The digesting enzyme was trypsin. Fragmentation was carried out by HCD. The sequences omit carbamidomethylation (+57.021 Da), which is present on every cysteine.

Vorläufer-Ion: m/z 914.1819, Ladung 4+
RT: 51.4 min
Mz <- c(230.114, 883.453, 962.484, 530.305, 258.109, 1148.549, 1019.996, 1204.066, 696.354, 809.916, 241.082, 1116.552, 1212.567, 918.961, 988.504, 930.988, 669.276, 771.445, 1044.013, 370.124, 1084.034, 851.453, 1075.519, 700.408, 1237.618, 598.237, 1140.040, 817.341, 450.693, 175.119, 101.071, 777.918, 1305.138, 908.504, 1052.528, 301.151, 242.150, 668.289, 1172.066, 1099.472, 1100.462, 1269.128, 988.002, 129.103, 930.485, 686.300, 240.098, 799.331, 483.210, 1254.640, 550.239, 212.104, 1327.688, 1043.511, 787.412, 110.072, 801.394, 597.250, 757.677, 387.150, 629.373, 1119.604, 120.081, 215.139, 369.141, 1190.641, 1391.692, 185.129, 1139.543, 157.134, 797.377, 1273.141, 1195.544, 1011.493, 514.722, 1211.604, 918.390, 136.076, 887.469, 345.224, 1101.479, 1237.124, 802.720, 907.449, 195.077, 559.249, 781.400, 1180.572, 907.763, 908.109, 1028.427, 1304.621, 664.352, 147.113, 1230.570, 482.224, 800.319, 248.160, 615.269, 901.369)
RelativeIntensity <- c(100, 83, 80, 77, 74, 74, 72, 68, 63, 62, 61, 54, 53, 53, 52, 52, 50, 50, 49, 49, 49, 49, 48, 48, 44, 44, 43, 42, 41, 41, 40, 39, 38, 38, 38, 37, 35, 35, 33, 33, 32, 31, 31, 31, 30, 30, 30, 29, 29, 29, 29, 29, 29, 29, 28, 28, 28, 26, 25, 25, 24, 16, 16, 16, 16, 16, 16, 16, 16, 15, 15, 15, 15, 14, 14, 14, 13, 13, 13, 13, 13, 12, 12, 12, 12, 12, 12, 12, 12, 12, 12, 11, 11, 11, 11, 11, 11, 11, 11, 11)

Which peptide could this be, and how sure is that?
* QEELDAMTQALQEQDSAFGAVHAQM[Oxidation]HAAVGQLGR 99%

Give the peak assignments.
y1+ (175.119), y3+ (345.224), y5+ (530.305), y6+ (629.373), y7+ (700.408), y8+ (771.445), y9+ (908.504), y12+ (1254.640), y13+ (1391.692), y13++ (696.354), y15++ (781.400), y16++ (809.916), y17++ (883.453), y18++ (918.961), y19++ (962.484), y20++ (1019.996), y21++ (1084.034), y22++ (1148.549), y23++ (1212.567), y24++ (1269.128), y25++ (1304.621), b2+ (258.109), b3+ (387.150), b5+ (615.269), b6+ (686.300), b7+ (817.341), b8+ (918.390), b11+ (1230.570), y11-CH4SO+ (1119.604), y12-CH4SO+ (1190.641), y12-NH3+ (1237.618), y13-CH4SO++ (664.352), y16-CH4SO++ (777.918), y16-NH3++ (801.394), y17-CH4SO++ (851.453), y19-CH4SO++ (930.485), y20-CH4SO++ (988.002), y20-NH3++ (1011.493), y21-NH3++ (1075.519), y22-CH4SO++ (1116.552), y22-H2O++ (1139.543), y22-NH3++ (1140.040), y23-CH4SO++ (1180.572), y23-NH3++ (1204.066), y24-CH4SO++ (1237.124), b2-H2O+ (240.098), b2-NH3+ (241.082), b3-H2O+ (369.141), b3-NH3+ (370.124), b4-H2O+ (482.224), b4-NH3+ (483.210), b5-H2O+ (597.250), b5-NH3+ (598.237), b6-H2O+ (668.289), b6-NH3+ (669.276), b7-H2O+ (799.331), b7-NH3+ (800.319), b8-NH3+ (901.369), b9-H2O+ (1028.427), b10-H2O+ (1099.472), b10-NH3+ (1100.462), a1+ (101.071), a2+ (230.114), internal AL-CO (157.134), internal AL (185.129), internal LQ (242.150), internal TQA (301.151), H immonium (110.072), F immonium (120.081), y19-CH4SO++ M+1 (930.988), y20-CH4SO++ M+1 (988.504)

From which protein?
Protein PML (PML, P29590, Homo sapiens), residues 237 to 270.

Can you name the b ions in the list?
b2, b3, b5, b6, b7, b8 and b11.

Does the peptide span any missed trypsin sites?
The peptide contains none.